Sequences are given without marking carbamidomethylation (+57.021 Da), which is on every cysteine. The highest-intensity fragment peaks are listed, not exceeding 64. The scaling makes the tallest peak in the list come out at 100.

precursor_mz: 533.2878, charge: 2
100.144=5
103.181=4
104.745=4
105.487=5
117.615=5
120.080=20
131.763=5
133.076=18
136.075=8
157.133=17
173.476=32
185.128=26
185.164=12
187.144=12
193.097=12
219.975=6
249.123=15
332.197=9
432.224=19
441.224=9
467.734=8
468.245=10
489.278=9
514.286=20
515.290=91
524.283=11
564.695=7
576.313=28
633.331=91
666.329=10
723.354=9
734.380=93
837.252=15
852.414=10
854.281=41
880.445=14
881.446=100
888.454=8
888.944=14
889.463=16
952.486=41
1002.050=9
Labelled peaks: 489.278 y_5 | 576.313 y_6 +S | 633.331 y_7 +G | 734.380 y_8 +T | 881.446 y_9 +F | 441.224 y_9^2 | 952.486 y_10 +A | 185.128 b_2 +IA | 332.197 b_3 +F | 432.224 y_9-18^2 | 467.734 y_10-18^2 | 157.133 a_2 | 524.283 precursor-18^2 | 249.123 FT internal | 120.080 imm(F)
Peptide call: IAFTGSTGVGR [confident, 99%]
PTMs: none | Formula: C46H76N14O15 | Calculated monoisotopic mass: 1064.5615 Da | Mass error: -0.4 ppm | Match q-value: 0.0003 | Organism: Schizosaccharomyces japonicus

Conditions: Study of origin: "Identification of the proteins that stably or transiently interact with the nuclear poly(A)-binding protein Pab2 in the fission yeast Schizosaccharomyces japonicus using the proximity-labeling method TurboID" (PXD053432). The analysed material came from Schizosaccharomyces japonicus. Conditions of this sample: material: vegetative cells; genotype: Pab2-TurboID fusion; treatment: bait: Pab2-TurboID proximity labeling; extract: streptavidin enrichment of biotinylated proteins. Peptides were generated by digestion with trypsin. Instrument used: Orbitrap Fusion. Fragmentation used: HCD.